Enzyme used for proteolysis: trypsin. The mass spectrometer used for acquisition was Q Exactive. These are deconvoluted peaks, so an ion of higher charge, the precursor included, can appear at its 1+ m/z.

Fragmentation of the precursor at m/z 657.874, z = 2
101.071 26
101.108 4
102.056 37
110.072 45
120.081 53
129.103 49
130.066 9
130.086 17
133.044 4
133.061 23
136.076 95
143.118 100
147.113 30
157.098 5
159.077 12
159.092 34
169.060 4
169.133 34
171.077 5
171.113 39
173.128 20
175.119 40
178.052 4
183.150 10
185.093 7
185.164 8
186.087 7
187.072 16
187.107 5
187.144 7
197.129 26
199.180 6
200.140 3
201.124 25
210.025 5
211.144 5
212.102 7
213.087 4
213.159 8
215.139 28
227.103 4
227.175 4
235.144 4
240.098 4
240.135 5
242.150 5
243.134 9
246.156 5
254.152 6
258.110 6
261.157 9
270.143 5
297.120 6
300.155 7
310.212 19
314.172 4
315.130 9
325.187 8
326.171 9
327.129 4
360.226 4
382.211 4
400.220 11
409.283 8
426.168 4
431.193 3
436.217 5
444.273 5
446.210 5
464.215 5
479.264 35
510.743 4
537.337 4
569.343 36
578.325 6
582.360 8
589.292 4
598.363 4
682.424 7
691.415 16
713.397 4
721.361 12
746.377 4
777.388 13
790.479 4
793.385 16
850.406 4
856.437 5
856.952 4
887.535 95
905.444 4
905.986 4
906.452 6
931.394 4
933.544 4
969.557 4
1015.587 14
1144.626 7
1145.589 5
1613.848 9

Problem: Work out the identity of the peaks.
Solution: 147.113: y1+, 261.157: y2+, 479.264: y4+, 578.325: y5+, 691.415: y6+, 790.479: y7+, 887.535: y8+, 444.273: y8++, 1015.587: y10+, 1144.626: y11+, 171.113: b2+, 300.155: b3+, 129.103: y1-H2O+, 130.086: y1-NH3+, 143.118: a2+, 240.098: int EGA-H2O, 258.110: int EGA, 310.212: int PVL, 325.187: int GAPV, 360.226: int LVF, 409.283: int PVLV, 101.108: Imm-K, 102.056: Imm-E, 120.081: Imm-F

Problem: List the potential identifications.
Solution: GIEGAPVLVFANK
Estimated confidence: 99%
Other contenders: none close

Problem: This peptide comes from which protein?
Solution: ADP-ribosylation factor, putative (Tb06.4F7.880, Q585W3), residues 119 to 131.